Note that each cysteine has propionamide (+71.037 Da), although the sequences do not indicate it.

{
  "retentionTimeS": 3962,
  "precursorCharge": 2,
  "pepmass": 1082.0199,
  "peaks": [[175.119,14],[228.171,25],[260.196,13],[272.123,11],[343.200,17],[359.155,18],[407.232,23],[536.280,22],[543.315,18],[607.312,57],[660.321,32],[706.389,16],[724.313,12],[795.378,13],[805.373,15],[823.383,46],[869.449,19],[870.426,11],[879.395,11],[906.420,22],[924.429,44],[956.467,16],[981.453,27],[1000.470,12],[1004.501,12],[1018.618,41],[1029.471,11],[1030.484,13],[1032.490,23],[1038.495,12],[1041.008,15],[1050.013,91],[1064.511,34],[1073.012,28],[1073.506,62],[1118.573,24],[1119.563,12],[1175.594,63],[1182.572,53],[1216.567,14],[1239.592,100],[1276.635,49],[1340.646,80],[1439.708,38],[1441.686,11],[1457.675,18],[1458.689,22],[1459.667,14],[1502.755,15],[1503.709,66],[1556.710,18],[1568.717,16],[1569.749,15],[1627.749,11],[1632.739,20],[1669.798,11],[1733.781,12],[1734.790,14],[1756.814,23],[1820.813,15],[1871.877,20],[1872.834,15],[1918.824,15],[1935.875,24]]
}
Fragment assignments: b2+ at 228.171 | y2+ at 260.196 | b3+ at 343.200 | y3+ at 407.232 | y4+ at 536.280 | y5-CH4SO+ at 543.315 | y5+ at 607.312 | b6+ at 660.321 | y6+ at 706.389 | b7-H2O+ at 805.373 | b7+ at 823.383 | y7+ at 869.449 | b8-H2O+ at 906.420 | b8+ at 924.429 | y8+ at 956.467 | b9+ at 981.453 | y18++ at 1032.490 | p-CH4SO++ at 1050.013 | p-H2O++ at 1073.012 | p-NH3++ at 1073.506 | y10-CH4SO+ at 1118.573 | y11-CH4SO+ at 1175.594 | y10+ at 1182.572 | y11+ at 1239.592 | y12-CH4SO+ at 1276.635 | y12+ at 1340.646 | y13-CH4SO+ at 1439.708 | y13+ at 1503.709 | b14+ at 1556.710 | b15+ at 1627.749 | y14+ at 1632.739 | y15-CH4SO+ at 1669.798 | y15+ at 1733.781 | y15+ M+1 at 1734.790 | b16+ at 1756.814 | y16+ at 1820.813 | y17-NH3+ at 1918.824 | y17+ at 1935.875
Rank 1: VKDSTEYTGPESYVAEM(+15.99)IK
Probability correct: 99%
Mods: oxidation on M17; Calculated mass: 2162.0089 Da; Precursor mass error: +7.5 ppm; Matched intensity: 75%; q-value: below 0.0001; Source protein: Inositol 1,4,5-trisphosphate-gated calcium channel ITPR1 (ITPR1, Q14643); Position in protein: 2658-2676; Organism: Homo sapiens; Precursor neutral mass: 2162.025 Da; Residues whose order the peaks leave open: P10-E11, I18-K19

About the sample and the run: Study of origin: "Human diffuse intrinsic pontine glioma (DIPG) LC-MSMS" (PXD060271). In terms of species, the sample is from Homo sapiens. Protease for the digest: trypsin. Instrument used: Q Exactive HF. Fragmentation used: HCD.